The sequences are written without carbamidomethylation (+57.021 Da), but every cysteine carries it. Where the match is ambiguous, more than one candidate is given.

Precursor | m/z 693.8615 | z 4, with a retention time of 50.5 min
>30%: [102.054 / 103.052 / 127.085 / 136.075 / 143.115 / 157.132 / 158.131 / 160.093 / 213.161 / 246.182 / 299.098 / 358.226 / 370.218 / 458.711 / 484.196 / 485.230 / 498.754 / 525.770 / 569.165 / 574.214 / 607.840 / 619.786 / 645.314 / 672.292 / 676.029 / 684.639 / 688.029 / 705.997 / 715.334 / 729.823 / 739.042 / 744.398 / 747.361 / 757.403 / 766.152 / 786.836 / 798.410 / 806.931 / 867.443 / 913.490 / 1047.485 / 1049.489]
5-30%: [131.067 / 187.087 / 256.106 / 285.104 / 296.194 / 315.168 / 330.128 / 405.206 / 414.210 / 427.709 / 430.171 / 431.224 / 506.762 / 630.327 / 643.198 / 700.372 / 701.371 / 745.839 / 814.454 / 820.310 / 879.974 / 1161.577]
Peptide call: no reliable match
Neutral mass: 2771.417 Da

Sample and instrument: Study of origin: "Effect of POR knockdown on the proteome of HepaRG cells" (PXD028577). The specimen is from Homo sapiens. Sample conditions: strain: HepaRG; material: differentiated HepaRG cells; genotype: vector control. Proteolysis was carried out with trypsin. The instrument used was 6550 iFunnel Q-TOF LC/MS.